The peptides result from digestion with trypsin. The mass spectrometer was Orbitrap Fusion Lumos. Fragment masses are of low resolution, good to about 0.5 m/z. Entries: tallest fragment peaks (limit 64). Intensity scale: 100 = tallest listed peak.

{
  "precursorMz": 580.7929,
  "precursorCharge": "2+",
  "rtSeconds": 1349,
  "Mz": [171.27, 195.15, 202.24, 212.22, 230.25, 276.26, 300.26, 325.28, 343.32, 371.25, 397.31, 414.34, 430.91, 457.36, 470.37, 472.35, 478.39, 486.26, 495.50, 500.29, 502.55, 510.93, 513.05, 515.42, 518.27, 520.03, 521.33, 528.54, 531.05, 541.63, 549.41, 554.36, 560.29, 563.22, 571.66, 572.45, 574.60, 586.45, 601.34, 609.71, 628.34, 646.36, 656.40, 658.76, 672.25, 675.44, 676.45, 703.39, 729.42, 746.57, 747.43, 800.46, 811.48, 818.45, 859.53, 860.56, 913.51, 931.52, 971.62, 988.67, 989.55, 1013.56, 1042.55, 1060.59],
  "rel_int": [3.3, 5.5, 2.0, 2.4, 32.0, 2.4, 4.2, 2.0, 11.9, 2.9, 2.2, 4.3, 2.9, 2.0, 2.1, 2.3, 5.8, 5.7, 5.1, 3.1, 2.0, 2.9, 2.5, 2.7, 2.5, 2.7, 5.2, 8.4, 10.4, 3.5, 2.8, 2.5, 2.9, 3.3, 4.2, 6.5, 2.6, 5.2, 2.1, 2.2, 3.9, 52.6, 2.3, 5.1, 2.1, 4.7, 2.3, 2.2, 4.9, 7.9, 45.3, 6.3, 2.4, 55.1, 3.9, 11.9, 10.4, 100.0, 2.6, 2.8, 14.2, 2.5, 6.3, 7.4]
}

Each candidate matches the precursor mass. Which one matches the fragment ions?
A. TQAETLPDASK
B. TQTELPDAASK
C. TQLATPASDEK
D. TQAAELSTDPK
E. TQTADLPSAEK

TQLATPASDEK, candidate C. Matched b and y ion counts: 5 for A, 2 for B, 11 for C, 4 for D and 4 for E.

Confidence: firm, 99%
Annotation: a2 (202.24), b2-H2O (212.22), b2 (230.25), y2 (276.26), b3-H2O (325.28), b3 (343.32), b4-NH3 (397.31), b4 (414.34), y4 (478.39), b5 (515.42), y5 (549.41), y6-H2O (628.34), y6 (646.36), y7-H2O (729.42), y7 (747.43), y8-H2O (800.46), y8 (818.45), y9-H2O (913.51), y9 (931.52), y10-NH3 (1042.55)